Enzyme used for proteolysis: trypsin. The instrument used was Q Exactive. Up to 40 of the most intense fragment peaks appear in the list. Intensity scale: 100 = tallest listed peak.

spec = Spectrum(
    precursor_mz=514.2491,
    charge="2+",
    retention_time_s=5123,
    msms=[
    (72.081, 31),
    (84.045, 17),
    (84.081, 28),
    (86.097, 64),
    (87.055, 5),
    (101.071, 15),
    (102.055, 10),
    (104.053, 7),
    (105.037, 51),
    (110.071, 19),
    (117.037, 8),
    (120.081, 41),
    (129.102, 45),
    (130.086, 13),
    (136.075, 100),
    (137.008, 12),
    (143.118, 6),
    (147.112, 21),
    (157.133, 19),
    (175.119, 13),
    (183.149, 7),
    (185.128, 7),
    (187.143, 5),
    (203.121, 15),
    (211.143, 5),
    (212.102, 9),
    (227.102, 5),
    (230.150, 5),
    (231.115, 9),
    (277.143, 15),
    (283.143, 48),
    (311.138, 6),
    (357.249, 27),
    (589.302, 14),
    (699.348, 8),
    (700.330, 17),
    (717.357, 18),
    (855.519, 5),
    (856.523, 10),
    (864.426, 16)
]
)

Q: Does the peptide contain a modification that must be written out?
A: None.

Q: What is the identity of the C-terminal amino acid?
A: K = lysine.

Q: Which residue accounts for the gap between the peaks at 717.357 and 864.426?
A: It works out to 147.069, which fits phenylalanine (F) (residue mass 147.068).

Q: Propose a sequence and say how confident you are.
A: YFQCEPLK
Estimated probability: 0.99

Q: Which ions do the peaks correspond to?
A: [(136.075, "imm Y"), (86.097, "imm L/I"), (283.143, "a2"), (129.102, "y1-H2O"), (120.081, "imm F"), (84.081, "imm K-NH3"), (357.249, "y3"), (147.112, "y1"), (717.357, "y6"), (84.045, "imm E-H2O"), (700.330, "y6-NH3"), (864.426, "y7"), (101.071, "imm Q"), (589.302, "y5"), (130.086, "y1-NH3"), (102.055, "imm E"), (699.348, "y6-H2O"), (183.149, "int. PL-CO"), (311.138, "b2"), (211.143, "int. PL"), (227.102, "int. EP")]

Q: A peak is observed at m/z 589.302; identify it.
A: m/z: 589.302 | Ion: y5 | Description: the last 5 residues (CEPLK), charge 1+

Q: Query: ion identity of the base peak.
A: m/z 136.075 is assigned as imm Y, that is, the immonium ion of tyrosine.

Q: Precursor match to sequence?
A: Since the calculated m/z is 514.2495, the error works out to -0.8 ppm.